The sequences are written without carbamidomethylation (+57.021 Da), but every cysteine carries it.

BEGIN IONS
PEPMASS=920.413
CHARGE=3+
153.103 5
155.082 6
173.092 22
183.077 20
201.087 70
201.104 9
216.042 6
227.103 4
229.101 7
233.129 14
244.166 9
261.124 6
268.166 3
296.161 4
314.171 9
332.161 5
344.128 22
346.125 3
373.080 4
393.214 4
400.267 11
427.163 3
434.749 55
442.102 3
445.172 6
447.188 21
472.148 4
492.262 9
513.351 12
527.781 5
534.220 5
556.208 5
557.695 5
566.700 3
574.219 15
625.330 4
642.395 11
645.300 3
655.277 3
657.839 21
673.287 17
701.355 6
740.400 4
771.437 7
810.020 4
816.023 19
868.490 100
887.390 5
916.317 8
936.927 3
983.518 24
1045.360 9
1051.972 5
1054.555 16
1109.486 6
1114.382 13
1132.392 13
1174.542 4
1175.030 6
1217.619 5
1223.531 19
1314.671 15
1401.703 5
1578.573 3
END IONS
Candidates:
#1 EALPMDTEVY(ph)ESPYADPEEIRPK	almost certain, 98%
Modified residues: phosphorylation on Y10 | Chemical formula: C118H180N27O45PS | Backbone bonds with an ion: 16 of 22 | Measured neutral mass: 2758.217 Da | Order not shown by the fragments: E1-A2, P4-M5, T7-E8, V9-E11, P22-K23
Interpreted peaks: 173.092 -> a2, 183.077 -> b2-H2O, 201.087 -> b2, 201.104 -> int PM-CO, 216.042 -> Y(ph) immonium, 227.103 -> int PE, 229.101 -> int PM, 233.129 -> int PY-CO, 244.166 -> y2, 261.124 -> int PY, 296.161 -> b3-H2O, 314.171 -> b3, 332.161 -> int PYA, 344.128 -> int PMD, 346.125 -> int DTE, 373.080 -> int Y(ph)E, 393.214 -> b4-H2O, 400.267 -> y3, 434.749 -> y7^2+, 445.172 -> int PMDT, 447.188 -> int PYAD, 472.148 -> int EVY(ph), 492.262 -> y8^2+, 513.351 -> y4, 527.781 -> y9^2+, 574.219 -> int PMDTE, 625.330 -> int PEEIR, 642.395 -> y5, 657.839 -> y11^2+, 673.287 -> int PMDTEV, 701.355 -> y12^2+, 771.437 -> y6, 816.023 -> y20^3+, 868.490 -> y7, 887.390 -> b8, 936.927 -> y15^2+, 983.518 -> y8, 1051.972 -> y17^2+, 1054.555 -> y9, 1109.486 -> y18^2+, 1217.619 -> y10, 1223.531 -> y20^2+, 1314.671 -> y11, 1401.703 -> y12

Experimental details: Sample details: run type: standard; material: synthetic phosphopeptide library; library pool: 2. Origin: chemical peptide synthesis.